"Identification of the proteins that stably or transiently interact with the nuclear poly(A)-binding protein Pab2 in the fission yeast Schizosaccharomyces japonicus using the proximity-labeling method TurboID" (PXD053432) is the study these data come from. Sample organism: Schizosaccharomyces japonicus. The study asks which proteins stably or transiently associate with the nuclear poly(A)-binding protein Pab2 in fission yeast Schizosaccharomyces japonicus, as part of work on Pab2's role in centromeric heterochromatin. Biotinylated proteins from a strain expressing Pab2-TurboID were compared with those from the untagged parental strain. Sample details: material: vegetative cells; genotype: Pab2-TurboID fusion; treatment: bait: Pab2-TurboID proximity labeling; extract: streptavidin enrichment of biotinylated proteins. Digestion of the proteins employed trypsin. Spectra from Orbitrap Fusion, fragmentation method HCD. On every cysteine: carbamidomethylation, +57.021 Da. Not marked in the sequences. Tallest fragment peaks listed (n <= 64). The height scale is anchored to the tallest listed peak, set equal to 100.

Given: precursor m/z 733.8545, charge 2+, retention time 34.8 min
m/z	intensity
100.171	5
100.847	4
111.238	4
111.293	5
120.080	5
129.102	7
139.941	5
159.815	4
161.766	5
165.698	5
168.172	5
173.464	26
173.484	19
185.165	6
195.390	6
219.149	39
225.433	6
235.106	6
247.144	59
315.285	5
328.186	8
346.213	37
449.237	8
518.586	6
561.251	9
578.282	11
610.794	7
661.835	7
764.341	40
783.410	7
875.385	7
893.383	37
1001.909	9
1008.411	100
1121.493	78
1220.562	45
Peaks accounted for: {"449.237": "y5", "578.282": "y6 +E", "764.341": "y8 +GE", "893.383": "y9 +E", "1008.411": "y10 +N(deam)", "1121.493": "y11 +L", "561.251": "y11^2+", "1220.562": "y12 +V", "247.144": "b2 +VF", "346.213": "b3 +V", "129.102": "y1-18", "219.149": "a2", "328.186": "int VLN(deam)", "120.080": "F immonium"}
Possible peptides:
* VFVLN(deam)EGEESAGSK [near certain, 99%]
Molecular formula: C63H99N15O25
Monoisotopic mass: 1465.6937 Da
Precursor error: +0.5 ppm
Matched intensity: 75%
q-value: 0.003
Protein's organism: Schizosaccharomyces japonicus
Stretches of unproven order: V1-F2, G7-E8, S10-K14